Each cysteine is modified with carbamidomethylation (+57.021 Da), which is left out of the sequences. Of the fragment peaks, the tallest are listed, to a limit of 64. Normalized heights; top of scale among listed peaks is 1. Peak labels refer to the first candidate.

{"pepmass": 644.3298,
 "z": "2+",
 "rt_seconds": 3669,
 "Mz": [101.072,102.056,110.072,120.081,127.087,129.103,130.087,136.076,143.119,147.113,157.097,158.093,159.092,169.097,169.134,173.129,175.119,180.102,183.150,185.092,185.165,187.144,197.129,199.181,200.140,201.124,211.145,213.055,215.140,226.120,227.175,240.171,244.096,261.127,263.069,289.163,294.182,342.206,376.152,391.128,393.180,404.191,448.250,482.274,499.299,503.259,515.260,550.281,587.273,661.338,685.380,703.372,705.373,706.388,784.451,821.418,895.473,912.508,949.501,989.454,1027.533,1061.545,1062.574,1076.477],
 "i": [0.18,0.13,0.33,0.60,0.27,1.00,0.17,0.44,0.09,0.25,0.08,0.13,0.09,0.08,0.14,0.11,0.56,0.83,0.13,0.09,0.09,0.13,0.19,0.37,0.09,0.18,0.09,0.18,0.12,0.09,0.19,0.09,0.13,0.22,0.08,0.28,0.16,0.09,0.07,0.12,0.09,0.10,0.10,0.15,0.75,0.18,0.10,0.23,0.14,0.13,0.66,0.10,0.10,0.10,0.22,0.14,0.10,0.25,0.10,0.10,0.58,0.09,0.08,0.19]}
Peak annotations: 101.072 (Q immonium) | 158.093 (y(1)-17) | 159.092 (W immonium) | 175.119 (y(1)) | 197.129 (b(2)-64) | 261.127 (b(2)) | 376.152 (b(3)) | 391.128 (internal M[Oxidation]DQ) | 482.274 (y(4)-17) | 499.299 (y(4)) | 685.380 (y(5)) | 784.451 (y(6)) | 895.473 (y(7)-17) | 912.508 (y(7)) | 1027.533 (y(8))
Rank 1: LM[Oxidation]DQVWPNLR (prob. 99%)
Mods: oxidation on M2; Theoretical neutral mass: 1286.6441 Da; Explained intensity: 32%; Bond coverage: 6 of 9; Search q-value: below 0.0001; Observed mass: 1286.645 Da; Order not fixed by the main ion series: L1-M2, P7-L9

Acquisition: Organism of origin: Dreissena polymorpha. Proteins run briefly into SDS-PAGE, excised as a single band, trypsin digested; peptides analysed by LC-MS/MS on a Q Exactive HF. enzyme=trypsin.